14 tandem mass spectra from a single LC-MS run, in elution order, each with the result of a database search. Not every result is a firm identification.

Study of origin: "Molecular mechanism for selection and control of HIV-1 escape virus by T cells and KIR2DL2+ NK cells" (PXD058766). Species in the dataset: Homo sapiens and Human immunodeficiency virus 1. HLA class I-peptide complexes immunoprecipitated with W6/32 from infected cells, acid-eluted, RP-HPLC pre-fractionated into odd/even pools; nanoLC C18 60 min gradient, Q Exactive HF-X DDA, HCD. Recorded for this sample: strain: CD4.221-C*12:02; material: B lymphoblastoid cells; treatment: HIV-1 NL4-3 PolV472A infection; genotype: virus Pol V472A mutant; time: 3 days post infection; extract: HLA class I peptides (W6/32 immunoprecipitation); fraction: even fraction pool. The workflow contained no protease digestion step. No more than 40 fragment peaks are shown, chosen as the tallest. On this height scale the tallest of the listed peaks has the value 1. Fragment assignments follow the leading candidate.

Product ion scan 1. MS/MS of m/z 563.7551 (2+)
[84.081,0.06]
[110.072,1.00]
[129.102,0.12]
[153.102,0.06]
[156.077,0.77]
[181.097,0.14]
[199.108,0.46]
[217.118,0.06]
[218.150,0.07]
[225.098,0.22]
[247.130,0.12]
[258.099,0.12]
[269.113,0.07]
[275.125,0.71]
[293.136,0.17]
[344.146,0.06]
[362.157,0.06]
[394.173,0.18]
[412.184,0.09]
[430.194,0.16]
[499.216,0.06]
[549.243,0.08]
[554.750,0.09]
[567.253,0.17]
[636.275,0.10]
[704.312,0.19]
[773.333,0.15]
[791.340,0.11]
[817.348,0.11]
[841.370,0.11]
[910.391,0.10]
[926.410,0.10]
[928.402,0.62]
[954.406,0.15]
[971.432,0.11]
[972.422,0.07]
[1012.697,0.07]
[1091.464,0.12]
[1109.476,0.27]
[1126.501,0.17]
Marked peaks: y(1) = 156.077 | y(2) = 293.136 | y(3) = 430.194 | y(4) = 567.253 | y(5) = 704.312 | y(6) = 791.340 | y(7) = 928.402 | b(2) = 199.108 | b(8) = 971.432 | y(2)-18 = 275.125 | y(3)-18 = 412.184 | y(4)-18 = 549.243 | y(6)-18 = 773.333 | y(7)-18 = 910.391 | b(2)-18 = 181.097 | prec-18^2 = 554.750 | prec = 1126.501 | int HS = 225.098 | int HSH-18 = 344.146 | int HSH = 362.157 | int HSHH = 499.216 | immonium H = 110.072
Rank 1: PTHSHHHHH
P(correct): 75%

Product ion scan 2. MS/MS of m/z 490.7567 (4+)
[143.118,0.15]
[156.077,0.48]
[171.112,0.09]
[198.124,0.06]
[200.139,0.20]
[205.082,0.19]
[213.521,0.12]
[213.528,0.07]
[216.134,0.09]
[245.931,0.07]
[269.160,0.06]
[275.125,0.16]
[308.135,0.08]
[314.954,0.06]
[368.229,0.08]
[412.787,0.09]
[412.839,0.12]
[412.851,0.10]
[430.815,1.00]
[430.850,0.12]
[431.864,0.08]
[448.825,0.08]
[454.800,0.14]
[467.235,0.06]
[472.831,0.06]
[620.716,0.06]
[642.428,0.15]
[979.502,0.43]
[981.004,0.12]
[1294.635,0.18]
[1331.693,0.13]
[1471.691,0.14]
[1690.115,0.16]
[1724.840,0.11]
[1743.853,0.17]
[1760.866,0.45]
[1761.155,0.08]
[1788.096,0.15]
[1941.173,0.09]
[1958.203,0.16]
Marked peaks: y(1) = 156.077 | y(10) = 1294.635 | y(14) = 1760.866 | b(2) = 200.139 | y(14)-17 = 1743.853 | b(3)-18 = 269.160 | int SKNH = 467.235
Rank 1: AKSKNHTTHNQSRKWH
P(correct): 60%

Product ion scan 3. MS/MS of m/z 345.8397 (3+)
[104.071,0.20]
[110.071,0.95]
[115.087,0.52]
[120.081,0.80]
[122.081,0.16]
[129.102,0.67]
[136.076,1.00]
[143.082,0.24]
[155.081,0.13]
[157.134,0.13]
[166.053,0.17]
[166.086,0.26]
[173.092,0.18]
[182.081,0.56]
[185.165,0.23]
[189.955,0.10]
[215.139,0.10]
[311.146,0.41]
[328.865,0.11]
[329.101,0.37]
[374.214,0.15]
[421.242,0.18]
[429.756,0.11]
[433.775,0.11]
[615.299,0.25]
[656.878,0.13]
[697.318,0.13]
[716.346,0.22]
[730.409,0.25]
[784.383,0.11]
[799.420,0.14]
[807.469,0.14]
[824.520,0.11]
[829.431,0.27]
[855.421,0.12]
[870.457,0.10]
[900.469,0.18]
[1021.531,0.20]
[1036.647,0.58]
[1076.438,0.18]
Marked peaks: y(1) = 166.053 | b(2) = 143.082 | b(8) = 799.420 | b(9) = 870.457 | y(2)-64 = 173.092 | y(6)-64 = 615.299 | y(7)-64 = 716.346 | y(8)-64 = 829.431 | y(9)-64 = 900.469 | a(2) = 115.087 | immonium H = 110.071
Rank 1: AALTHHPAAM(ox)
P(correct): 90%

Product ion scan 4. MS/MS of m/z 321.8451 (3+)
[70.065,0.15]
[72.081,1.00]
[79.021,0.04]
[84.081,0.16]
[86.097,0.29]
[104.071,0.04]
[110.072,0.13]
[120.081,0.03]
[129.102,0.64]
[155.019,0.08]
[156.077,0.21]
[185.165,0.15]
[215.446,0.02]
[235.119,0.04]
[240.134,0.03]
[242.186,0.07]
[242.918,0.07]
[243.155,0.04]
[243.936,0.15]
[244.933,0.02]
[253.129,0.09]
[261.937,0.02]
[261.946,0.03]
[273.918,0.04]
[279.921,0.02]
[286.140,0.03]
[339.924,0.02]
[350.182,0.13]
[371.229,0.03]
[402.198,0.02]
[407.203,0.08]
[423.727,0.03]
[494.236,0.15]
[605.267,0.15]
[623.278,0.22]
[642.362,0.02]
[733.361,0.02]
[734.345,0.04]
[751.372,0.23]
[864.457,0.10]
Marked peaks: y(1) = 156.077 | y(2) = 253.129 | y(3) = 350.182 | y(4) = 407.203 | y(5) = 494.236 | y(6) = 623.278 | y(7) = 751.372 | y(8) = 864.457 | y(2)-18 = 235.119 | y(6)-18 = 605.267 | y(7)-18 = 733.361 | y(7)-17 = 734.345 | y(8)-18^2 = 423.727 | a(2) = 185.165 | int IK = 242.186 | int IKE = 371.229 | int KESG = 402.198 | immonium P = 70.065 | immonium V = 72.081 | immonium K-17 = 84.081 | immonium L/I = 86.097 | immonium H = 110.072
Rank 1: VIKESGPPH
P(correct): 90%

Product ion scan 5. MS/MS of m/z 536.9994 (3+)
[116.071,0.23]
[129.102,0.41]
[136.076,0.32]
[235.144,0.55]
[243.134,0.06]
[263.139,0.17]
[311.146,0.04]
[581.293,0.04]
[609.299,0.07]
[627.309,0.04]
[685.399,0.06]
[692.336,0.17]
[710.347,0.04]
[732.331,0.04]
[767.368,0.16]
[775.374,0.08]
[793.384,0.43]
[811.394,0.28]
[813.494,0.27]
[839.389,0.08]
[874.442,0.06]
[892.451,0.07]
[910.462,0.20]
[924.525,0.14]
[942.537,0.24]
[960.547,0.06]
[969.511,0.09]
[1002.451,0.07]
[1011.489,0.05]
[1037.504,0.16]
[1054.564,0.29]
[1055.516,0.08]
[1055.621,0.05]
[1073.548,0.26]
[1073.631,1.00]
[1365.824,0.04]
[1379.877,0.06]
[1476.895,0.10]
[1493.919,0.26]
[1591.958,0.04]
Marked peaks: y(1) = 116.071 | b(2)^2 = 129.102 | b(11) = 1379.877 | b(12) = 1493.919 | b(12)-17 = 1476.895 | immonium Y = 136.076
Rank 1: KKIYKYKKVLSNP
P(correct): 90%

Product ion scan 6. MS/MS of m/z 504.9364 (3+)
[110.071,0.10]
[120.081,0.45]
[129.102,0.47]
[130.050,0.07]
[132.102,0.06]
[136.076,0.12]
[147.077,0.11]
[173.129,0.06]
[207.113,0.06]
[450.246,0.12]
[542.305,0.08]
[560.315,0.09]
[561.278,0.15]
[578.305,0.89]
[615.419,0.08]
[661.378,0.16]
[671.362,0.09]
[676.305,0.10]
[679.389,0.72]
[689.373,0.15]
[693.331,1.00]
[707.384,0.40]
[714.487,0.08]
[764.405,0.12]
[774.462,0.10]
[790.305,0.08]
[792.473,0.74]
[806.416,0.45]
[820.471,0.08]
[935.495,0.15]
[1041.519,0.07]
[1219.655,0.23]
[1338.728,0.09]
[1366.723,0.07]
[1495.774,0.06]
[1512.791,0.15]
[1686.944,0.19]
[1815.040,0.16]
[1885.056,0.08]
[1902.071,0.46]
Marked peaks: y(1) = 147.077 | y(3) = 450.246 | y(4) = 578.305 | y(5) = 693.331 | y(6) = 806.416 | b(5) = 560.315 | b(6) = 707.384 | b(7) = 820.471 | b(8) = 935.495 | b(10) = 1219.655 | b(11) = 1366.723 | y(1)-17 = 130.050 | y(4)-17 = 561.278 | y(5)-17 = 676.305 | b(5)-18 = 542.305 | b(6)-18 = 689.373 | a(6) = 679.389 | a(7) = 792.473 | a(11) = 1338.728 | prec = 1512.791 | immonium F = 120.081
Rank 1: RKTSSFLDQRFQ
P(correct): 99%

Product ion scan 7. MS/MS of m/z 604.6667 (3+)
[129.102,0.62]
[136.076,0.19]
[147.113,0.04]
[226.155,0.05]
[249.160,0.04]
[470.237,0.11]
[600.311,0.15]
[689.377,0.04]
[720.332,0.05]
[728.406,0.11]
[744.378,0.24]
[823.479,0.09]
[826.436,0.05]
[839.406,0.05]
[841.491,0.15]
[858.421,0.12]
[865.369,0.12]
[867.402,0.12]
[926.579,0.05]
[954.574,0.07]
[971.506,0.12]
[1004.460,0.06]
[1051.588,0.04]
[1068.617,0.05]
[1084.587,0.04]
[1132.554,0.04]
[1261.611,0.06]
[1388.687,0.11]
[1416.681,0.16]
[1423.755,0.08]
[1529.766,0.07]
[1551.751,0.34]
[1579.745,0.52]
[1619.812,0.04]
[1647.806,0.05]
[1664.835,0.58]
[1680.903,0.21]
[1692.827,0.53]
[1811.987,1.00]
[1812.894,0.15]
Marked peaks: y(1) = 147.113 | y(6) = 744.378 | y(7) = 858.421 | y(8) = 971.506 | y(9) = 1084.587 | b(5) = 600.311 | b(6) = 728.406 | b(7) = 841.491 | b(8) = 954.574 | b(9) = 1068.617 | b(12) = 1423.755 | y(1)-18 = 129.102 | b(7)-18 = 823.479 | b(9)-17 = 1051.588 | a(8) = 926.579 | prec = 1811.987
Rank 1: RDQSLKILNPEEIEK
P(correct): 99%
Likely also present: PRTDYSFHKFHYLT (3+, m/z 604.63): b(4) = 470.237 | b(6) = 720.332 | b(7) = 867.402 | b(8) = 1004.460 | b(9) = 1132.554 | b(11) = 1416.681 | b(12) = 1579.745 | b(13) = 1692.827

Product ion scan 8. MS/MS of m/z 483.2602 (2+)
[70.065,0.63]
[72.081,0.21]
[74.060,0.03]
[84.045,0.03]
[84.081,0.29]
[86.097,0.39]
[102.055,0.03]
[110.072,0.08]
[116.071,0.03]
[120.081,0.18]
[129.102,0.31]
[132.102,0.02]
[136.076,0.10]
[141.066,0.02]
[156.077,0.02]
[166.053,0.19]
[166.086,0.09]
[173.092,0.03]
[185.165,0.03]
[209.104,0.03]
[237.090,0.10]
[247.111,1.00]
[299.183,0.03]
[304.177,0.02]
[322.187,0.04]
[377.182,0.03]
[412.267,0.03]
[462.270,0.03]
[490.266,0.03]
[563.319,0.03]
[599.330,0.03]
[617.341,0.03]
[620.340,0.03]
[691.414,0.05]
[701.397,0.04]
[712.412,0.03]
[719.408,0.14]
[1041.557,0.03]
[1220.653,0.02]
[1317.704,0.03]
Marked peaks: y(2) = 247.111 | b(5) = 563.319 | b(6) = 620.340 | b(7) = 719.408 | b(7)-18 = 701.397 | a(7) = 691.414 | int GYGV = 377.182 | immonium P = 70.065 | immonium V = 72.081 | immonium T = 74.060 | immonium K-17 = 84.081 | immonium L/I = 86.097 | immonium Y = 136.076
Rank 1: KTLGYGVPM
P(correct): 90%

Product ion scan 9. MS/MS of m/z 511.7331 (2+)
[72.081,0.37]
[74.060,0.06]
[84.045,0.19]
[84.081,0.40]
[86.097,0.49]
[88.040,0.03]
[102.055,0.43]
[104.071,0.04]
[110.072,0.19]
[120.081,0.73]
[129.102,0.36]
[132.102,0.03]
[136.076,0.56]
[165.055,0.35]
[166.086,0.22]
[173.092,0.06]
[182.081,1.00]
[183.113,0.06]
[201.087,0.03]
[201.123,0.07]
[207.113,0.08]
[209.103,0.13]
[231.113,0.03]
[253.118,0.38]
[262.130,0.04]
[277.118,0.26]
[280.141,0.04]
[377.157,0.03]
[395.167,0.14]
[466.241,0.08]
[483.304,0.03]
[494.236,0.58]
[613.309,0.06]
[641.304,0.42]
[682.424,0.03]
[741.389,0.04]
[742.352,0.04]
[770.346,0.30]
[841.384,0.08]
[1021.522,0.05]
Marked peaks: y(1) = 182.081 | y(2) = 253.118 | b(2) = 209.103 | b(3) = 280.141 | b(4) = 395.167 | b(5) = 494.236 | b(6) = 641.304 | b(7) = 770.346 | b(8) = 841.384 | b(3)-18 = 262.130 | b(4)-18 = 377.157 | a(5) = 466.241 | a(6) = 613.309 | a(7) = 742.352 | int EA-28 = 173.092 | int EA = 201.087 | int FE = 277.118 | immonium V = 72.081 | immonium E-18 = 84.045 | immonium D = 88.040 | immonium E = 102.055 | immonium H = 110.072 | immonium F = 120.081 | immonium Y = 136.076
Rank 1: HAADVFEAY
P(correct): 99%

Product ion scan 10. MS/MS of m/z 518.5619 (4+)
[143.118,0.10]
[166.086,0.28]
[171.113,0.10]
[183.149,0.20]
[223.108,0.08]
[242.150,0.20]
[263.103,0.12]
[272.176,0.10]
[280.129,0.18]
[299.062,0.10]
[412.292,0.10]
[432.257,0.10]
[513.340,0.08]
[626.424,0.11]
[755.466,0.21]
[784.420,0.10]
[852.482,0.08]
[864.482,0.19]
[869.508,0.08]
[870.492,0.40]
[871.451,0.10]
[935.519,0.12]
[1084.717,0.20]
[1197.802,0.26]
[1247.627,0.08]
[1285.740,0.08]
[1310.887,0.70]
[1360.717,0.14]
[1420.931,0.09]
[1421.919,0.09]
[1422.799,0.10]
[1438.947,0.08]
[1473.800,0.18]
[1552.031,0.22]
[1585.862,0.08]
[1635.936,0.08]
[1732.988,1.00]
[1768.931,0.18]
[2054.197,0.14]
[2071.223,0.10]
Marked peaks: y(13) = 1635.936 | y(14) = 1732.988 | b(11) = 1285.740 | b(12) = 1422.799 | b(13) = 1585.862 | prec = 2071.223
Rank 1: KPIPGYIVRNFHYLLIK
P(correct): 90%
Likely also present: VAKLTLENF (2+, m/z 517.80): y(1) = 166.086 | b(2) = 171.113 | y(2) = 280.129 | b(4) = 412.292 | b(5) = 513.340 | b(6) = 626.424 | b(7) = 755.466 | y(7) = 864.482 | b(8) = 869.508 | y(8) = 935.519

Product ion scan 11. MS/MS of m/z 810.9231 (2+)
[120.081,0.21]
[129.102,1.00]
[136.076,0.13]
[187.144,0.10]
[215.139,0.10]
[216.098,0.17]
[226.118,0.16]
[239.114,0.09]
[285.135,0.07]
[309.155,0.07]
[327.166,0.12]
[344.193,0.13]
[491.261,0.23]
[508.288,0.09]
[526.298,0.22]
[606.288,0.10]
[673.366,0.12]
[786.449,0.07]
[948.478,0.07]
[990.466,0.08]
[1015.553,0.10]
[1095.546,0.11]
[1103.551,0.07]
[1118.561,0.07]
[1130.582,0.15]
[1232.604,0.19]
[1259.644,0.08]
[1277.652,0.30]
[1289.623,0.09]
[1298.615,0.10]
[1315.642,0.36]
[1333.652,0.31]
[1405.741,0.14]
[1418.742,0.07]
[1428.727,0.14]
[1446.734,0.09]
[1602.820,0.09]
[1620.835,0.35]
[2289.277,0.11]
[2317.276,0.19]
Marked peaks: y(5) = 526.298 | y(6) = 673.366 | y(7) = 786.449 | y(9) = 1015.553 | y(10) = 1130.582 | y(11) = 1277.652 | y(12) = 1405.741 | b(2) = 216.098 | b(3) = 344.193 | b(4) = 491.261 | b(5) = 606.288 | b(8) = 948.478 | b(9) = 1095.546 | b(10) = 1232.604 | b(11) = 1333.652 | b(12) = 1446.734 | y(11)-18 = 1259.644 | b(3)-17 = 327.166 | b(11)-18 = 1315.642 | b(12)-18 = 1428.727 | a(12) = 1418.742 | prec = 1620.835 | int TI-28 = 187.144 | int TI = 215.139 | int HT = 239.114 | int FH = 285.135 | immonium F = 120.081
Rank 1: TNKFDTQLFHTIGV
P(correct): 99%

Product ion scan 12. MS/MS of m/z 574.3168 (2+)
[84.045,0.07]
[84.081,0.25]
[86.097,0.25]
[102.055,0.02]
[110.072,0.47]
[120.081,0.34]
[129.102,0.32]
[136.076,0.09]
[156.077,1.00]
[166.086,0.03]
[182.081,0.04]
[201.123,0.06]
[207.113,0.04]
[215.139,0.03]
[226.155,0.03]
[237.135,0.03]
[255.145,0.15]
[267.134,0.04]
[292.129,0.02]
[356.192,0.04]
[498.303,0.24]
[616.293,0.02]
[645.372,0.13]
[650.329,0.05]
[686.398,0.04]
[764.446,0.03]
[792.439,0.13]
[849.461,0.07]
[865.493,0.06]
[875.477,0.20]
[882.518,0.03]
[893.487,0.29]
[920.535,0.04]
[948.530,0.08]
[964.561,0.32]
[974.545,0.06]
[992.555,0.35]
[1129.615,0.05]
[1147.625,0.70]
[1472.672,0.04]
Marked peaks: y(1) = 156.077 | y(2) = 255.145 | y(3) = 356.192 | y(5) = 650.329 | b(4) = 498.303 | b(5) = 645.372 | b(6) = 792.439 | b(7) = 893.487 | b(8) = 992.555 | y(2)-18 = 237.135 | b(7)-18 = 875.477 | b(8)-18 = 974.545 | a(6) = 764.446 | a(7) = 865.493 | a(8) = 964.561 | prec = 1147.625 | int TV = 201.123 | immonium L/I = 86.097 | immonium H = 110.072 | immonium F = 120.081
Rank 1: RIIDFFTVH
P(correct): 99%

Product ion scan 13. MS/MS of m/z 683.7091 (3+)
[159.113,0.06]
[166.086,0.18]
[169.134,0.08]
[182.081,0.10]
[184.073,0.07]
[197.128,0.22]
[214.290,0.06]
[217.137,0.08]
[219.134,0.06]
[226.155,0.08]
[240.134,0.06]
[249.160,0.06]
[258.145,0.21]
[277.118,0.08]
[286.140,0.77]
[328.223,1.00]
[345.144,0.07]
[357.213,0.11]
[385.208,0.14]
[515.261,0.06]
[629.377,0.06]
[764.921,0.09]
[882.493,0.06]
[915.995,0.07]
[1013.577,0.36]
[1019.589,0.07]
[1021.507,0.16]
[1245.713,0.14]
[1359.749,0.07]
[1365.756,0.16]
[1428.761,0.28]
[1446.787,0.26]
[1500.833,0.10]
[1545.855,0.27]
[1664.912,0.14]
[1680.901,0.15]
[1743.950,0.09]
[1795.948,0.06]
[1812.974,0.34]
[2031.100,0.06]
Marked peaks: y(2) = 219.134 | y(14) = 1664.912 | y(15)^2 = 882.493 | b(3) = 286.140 | b(4) = 385.208 | b(9) = 1013.577 | b(15) = 1743.950 | b(16)^2 = 915.995 | b(16)-18 = 1812.974 | a(3) = 258.145 | a(4) = 357.213 | int PLRYV = 629.377
Rank 1: DGIVPLRYVKFQNVNSVT
P(correct): 90%

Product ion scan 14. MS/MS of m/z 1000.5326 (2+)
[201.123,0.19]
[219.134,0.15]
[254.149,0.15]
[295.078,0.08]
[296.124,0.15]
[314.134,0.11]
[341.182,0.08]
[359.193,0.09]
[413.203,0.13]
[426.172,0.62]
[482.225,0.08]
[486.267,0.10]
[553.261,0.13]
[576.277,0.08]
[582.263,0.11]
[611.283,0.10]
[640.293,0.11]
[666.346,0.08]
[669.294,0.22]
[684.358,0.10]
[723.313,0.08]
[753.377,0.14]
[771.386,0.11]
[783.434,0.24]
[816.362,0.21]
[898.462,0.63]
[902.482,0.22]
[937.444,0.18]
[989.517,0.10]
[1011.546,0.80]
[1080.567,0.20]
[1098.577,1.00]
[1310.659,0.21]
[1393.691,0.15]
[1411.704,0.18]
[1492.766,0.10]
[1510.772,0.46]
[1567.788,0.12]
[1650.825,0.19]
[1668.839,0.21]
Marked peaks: y(2) = 219.134 | y(9) = 902.482 | y(10) = 989.517 | b(2) = 201.123 | b(4) = 486.267 | b(7) = 783.434 | b(8) = 898.462 | b(9) = 1011.546 | b(10) = 1098.577 | b(12) = 1310.659 | b(13) = 1411.704 | b(14) = 1510.772 | b(15) = 1567.788 | b(16) = 1668.839 | b(10)-18 = 1080.567 | b(13)-18 = 1393.691 | b(14)-18 = 1492.766 | b(16)-18 = 1650.825 | int PDT-18 = 296.124 | int PDT = 314.134 | int TVGT = 359.193 | int PTVD = 413.203
Rank 1: LSREPTVDISPDTVGTLSL
P(correct): 99%